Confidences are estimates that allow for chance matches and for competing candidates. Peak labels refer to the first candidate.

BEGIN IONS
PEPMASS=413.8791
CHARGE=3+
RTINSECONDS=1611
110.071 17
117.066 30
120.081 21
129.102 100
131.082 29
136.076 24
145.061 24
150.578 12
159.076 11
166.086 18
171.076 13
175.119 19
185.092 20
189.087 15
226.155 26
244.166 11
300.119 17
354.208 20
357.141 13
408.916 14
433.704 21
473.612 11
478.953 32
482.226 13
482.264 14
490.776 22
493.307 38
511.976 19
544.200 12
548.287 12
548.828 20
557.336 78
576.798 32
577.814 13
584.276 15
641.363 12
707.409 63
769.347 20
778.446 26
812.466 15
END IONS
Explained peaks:
- 166.086: y1 +F
- 482.264: y4 +KTS
- 707.409: y6 +PK
- 354.208: y6(2+)
- 778.446: y7 +A
- 490.776: y9(2+) +TT
- 548.287: y10(2+) +D
- 576.798: y11(2+) +G
- 145.061: b2 +SG
- 117.066: a2
- 120.081: imm. F
Proposed peptides:
#1 SGDTTAPKKTSF: confident
PTMs: none; Elemental formula: C53H86N14O20; Calculated mass: 1238.6143 Da; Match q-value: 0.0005; Precursor neutral mass: 1238.615 Da; Order taken from the database: P7-K8, K9-S11

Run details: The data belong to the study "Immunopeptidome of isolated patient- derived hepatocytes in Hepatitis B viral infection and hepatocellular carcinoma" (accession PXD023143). Sample species: Homo sapiens. Recorded for this sample: extract: HLA-I bound peptides (immunoprecipitation). The spectra come from peptides that were not subjected to protease digestion. Data were collected with HCD fragmentation on Orbitrap Fusion Lumos.